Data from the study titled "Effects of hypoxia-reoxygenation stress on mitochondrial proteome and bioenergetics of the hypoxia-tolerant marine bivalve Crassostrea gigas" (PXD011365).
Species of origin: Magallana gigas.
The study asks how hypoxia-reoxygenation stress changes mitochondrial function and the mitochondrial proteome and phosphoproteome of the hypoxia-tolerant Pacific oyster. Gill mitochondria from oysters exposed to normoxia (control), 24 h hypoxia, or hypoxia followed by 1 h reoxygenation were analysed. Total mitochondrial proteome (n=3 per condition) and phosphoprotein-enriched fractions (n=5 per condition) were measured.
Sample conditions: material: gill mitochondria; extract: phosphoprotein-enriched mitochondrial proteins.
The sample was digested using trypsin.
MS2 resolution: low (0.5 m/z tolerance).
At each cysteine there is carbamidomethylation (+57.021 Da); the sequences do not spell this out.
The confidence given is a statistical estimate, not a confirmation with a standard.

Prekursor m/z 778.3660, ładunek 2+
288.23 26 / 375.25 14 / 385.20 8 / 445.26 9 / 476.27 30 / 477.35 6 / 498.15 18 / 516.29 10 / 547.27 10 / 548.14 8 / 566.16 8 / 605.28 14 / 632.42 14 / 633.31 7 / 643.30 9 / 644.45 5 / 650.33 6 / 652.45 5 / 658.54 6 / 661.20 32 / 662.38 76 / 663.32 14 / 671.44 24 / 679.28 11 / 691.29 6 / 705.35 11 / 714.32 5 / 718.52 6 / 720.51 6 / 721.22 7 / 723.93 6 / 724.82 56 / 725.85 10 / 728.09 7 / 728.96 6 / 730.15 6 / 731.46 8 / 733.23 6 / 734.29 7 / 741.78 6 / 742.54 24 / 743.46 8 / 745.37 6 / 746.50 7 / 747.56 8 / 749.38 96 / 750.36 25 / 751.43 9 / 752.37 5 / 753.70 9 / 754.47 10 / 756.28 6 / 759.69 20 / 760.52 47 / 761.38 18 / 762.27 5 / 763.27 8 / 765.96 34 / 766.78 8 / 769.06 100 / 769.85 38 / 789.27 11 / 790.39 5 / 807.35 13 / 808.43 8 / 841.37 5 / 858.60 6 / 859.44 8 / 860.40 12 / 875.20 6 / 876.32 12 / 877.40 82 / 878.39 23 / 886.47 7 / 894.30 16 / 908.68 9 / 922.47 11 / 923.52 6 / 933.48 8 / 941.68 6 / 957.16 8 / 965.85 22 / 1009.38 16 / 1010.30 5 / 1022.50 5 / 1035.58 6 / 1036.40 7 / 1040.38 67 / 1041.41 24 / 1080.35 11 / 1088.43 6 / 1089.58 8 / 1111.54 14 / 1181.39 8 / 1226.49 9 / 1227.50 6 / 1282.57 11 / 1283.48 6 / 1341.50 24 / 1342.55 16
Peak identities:
m/z 288.23: y2
m/z 375.25: y3
m/z 445.26: b4
m/z 476.27: y4
m/z 477.35: y4 isotope
m/z 498.15: b5-H2O
m/z 516.29: b5
m/z 605.28: y5
m/z 661.20: b6-H2O
m/z 662.38: y6
m/z 663.32: y6 isotope
m/z 671.44: y12++
m/z 679.28: b6
m/z 749.38: y7
m/z 750.36: y7 isotope
m/z 769.06: parent-H2O++
m/z 789.27: b7-H2O
m/z 807.35: b7
m/z 808.43: b7 isotope
m/z 859.44: y8-H2O
m/z 860.40: y8-NH3
m/z 876.32: b8-H2O
m/z 877.40: y8
m/z 878.39: y8 isotope
m/z 894.30: b8
m/z 933.48: b9-H2O
m/z 1022.50: y9-H2O
m/z 1040.38: y9
m/z 1041.41: y9 isotope
m/z 1080.35: b10
m/z 1111.54: y10
m/z 1181.39: b11
m/z 1226.49: y11
m/z 1227.50: y11 isotope
m/z 1341.50: y12
m/z 1342.55: y12 isotope
Peptide: TIDDAYQSGETSIR
How sure: 99%
PTMs: none
Monoisotopic mass: 1554.7162 Da
Precursor mass error: +0.8 ppm
Share of listed intensity explained: 57%
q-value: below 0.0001
Neutral mass: 1554.717 Da
Order not shown by the fragments: T1-I2, I13-R14